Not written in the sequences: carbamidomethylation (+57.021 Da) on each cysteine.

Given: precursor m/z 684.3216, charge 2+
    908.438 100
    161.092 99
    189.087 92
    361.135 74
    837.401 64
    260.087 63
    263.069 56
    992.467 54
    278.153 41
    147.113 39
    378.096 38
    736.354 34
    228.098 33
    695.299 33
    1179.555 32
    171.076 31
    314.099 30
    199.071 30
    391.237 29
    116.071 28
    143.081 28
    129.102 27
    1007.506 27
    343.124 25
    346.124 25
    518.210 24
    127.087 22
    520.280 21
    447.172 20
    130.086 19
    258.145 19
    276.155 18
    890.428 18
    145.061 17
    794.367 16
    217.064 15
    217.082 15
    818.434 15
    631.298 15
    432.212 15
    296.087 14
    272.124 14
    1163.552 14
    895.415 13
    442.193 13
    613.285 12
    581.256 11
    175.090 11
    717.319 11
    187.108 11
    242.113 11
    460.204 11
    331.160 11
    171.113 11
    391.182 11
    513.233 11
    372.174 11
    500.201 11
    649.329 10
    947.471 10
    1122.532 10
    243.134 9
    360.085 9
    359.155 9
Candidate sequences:
  TSGDVATSEEIMK 99%
PTMs: none; Chemical formula: C55H94N14O24S; Theoretical neutral mass: 1366.6286 Da; Mass error: +0.0 ppm; Intensity explained: 66%; Bond coverage: 11 of 12; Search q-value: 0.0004
Fragment annotation:
129.102 → y1-H2O
130.086 → y1-NH3
145.061 → internal SG
147.113 → y1
161.092 → a2
171.076 → b2-H2O
171.113 → internal VA
189.087 → b2
199.071 → internal SE-H2O
217.082 → internal SE
228.098 → b3-H2O
243.134 → internal EI
260.087 → internal SGD
272.124 → internal GDV
278.153 → y2
343.124 → b4-H2O
346.124 → internal SEE
359.155 → internal SGDV
361.135 → b4
372.174 → internal EEI
391.237 → y3
432.212 → a5
442.193 → b5-H2O
447.172 → internal TSEE
460.204 → b5
513.233 → b6-H2O
520.280 → y4
649.329 → y5
736.354 → y6
837.401 → y7
890.428 → y8-H2O
908.438 → y8
1007.506 → y9
1122.532 → y10
1179.555 → y11

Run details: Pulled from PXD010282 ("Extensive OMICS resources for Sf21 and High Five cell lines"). The study covers Spodoptera frugiperda and Trichoplusia ni. Recorded for this sample: strain: Sf21; material: cells; extract: tryptic peptides, high pH reversed-phase prefractionated; method: MaxQuant Andromeda peak list, HCD FTMS. enzyme=trypsin. Where isotope peaks gave a fragment's charge, it was converted to its singly charged m/z.